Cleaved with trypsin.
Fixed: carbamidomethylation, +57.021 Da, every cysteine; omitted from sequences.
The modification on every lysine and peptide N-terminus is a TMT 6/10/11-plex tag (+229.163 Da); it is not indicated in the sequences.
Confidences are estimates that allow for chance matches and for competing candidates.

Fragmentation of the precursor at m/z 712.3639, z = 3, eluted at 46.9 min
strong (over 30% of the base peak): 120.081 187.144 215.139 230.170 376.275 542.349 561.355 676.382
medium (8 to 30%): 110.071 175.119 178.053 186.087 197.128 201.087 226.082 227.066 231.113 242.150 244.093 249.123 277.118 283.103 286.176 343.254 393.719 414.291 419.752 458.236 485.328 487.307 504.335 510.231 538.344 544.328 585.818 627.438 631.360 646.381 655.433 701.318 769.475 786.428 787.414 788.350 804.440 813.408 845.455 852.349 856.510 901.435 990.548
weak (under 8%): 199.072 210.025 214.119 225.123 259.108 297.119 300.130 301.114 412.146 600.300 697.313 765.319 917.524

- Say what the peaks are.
  175.119: y1; 230.170: cleaved tag; 343.254: b1; 414.291: b2; 458.236: y4-CH4SO; 485.328: b3; 510.231: y9-NH3²⁺; 542.349: b4; 627.438: a5; 655.433: b5; 701.318: y6-CH4SO; 765.319: y6; 769.475: b6; 788.350: y14-H2O²⁺; 852.349: y7; 856.510: b7; 901.435: y8-CH4SO

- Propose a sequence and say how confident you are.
  LAAGLNSENALSNEAM[Oxidation]ER, 0.90

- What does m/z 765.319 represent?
  m/z: 765.319 | Ion: y6 | Description: the last 6 residues (NEAMER), charge 1+

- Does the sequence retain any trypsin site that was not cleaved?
  No.

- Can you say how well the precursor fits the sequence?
  Calculated m/z 712.3582 implies an error of +8.0 ppm.